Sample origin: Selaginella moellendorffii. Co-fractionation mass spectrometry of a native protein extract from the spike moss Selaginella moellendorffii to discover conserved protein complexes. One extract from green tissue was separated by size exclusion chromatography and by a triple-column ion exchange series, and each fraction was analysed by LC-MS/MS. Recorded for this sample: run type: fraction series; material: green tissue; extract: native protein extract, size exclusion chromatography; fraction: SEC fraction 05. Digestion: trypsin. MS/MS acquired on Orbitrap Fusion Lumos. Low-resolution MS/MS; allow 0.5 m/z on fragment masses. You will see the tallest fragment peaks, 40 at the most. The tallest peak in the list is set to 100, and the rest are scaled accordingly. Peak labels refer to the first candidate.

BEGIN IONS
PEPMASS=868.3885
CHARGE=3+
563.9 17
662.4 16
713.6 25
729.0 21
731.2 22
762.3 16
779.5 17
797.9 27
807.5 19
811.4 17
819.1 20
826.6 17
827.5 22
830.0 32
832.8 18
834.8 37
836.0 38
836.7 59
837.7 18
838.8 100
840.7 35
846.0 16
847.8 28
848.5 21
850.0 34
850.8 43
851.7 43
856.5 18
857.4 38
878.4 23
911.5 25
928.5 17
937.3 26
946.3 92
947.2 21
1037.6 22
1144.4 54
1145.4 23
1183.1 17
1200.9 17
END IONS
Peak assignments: y14^2+ = 731.2 | y16^2+ = 838.8 | y18^2+ = 946.3 | b9 = 928.5 | b14^2+ = 729.0 | b16^2+ = 850.8 | b19^2+ = 1037.6 | b22^2+ = 1144.4 | b9-NH3 = 911.5
Likeliest peptide: VNGENAQSQSQGQQDEEEDGGVLGK
Reliability: toss-up